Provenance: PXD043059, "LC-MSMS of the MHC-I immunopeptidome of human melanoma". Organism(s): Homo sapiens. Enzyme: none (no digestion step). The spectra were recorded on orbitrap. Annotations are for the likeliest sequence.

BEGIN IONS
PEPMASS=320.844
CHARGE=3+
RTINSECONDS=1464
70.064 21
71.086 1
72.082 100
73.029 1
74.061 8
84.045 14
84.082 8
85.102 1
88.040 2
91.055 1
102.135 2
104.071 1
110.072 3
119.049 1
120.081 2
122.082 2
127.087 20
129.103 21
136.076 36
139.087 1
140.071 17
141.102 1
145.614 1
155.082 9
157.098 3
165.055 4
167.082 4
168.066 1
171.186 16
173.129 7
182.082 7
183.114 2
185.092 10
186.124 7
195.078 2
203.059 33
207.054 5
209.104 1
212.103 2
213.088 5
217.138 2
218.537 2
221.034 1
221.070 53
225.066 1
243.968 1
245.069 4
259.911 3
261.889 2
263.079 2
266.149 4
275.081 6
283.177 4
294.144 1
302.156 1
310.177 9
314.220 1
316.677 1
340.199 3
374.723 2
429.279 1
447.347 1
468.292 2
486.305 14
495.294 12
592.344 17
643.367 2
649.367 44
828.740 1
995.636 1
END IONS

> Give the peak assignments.
m/z 182.082: y1
m/z 310.177: y2
m/z 495.294: y4
m/z 592.344: y5
m/z 649.367: y6
m/z 374.723: y7++
m/z 213.088: b2
m/z 316.677: y6-NH3++
m/z 195.078: b2-H2O
m/z 294.144: b3-H2O
m/z 84.045: a1
m/z 185.092: a2
m/z 127.087: internal-GP-CO
m/z 129.103: internal-VG-CO
m/z 155.082: internal-GP
m/z 157.098: internal-VG
m/z 186.124: internal-GK
m/z 212.103: internal-GPG
m/z 283.177: internal-PGK
m/z 314.220: internal-GKK
m/z 340.199: internal-GPGK
m/z 70.064: immonium P
m/z 72.082: immonium V
m/z 74.061: immonium T
m/z 84.082: immonium K-NH3
m/z 136.076: immonium Y

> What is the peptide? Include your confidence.
(pyro)-QTVGPGKKY
P(correct): 0.99